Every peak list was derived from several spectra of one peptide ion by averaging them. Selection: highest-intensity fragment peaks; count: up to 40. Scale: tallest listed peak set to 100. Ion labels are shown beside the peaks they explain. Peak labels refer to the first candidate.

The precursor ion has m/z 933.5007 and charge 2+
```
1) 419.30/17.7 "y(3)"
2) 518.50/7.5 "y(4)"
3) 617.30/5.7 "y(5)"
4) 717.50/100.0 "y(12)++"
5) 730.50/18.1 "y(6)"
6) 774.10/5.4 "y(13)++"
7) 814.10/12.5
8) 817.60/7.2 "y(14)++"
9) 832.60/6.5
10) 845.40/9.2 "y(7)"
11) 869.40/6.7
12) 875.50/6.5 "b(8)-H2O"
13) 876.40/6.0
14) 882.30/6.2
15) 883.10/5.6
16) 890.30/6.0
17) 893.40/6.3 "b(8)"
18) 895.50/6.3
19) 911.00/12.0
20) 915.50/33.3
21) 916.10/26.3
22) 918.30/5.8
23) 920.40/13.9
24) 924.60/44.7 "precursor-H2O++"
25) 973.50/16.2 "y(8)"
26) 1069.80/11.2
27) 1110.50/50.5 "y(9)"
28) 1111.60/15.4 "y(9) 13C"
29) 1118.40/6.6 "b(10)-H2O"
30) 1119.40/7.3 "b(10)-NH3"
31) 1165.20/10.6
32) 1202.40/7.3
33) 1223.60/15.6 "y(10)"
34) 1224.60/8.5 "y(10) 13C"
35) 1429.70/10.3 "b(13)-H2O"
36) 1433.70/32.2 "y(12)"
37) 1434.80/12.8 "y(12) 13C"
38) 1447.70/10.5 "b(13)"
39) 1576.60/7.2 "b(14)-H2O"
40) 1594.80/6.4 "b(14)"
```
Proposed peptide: ECSIPLLHQDLVVFPR
ID confidence: very strong, 99%
Modified residues: none | Chemical formula: C85H136N22O23S | Calculated mass: 1864.9869 Da | Matched intensity: 71% | Bond coverage: 12 of 15 | Residues the ladder does not order: E1-C2, P5-L6, P15-R16

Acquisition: The sample is from Rattus norvegicus. Fragmentation | CID. Expect fragment mass errors of up to 0.5 m/z.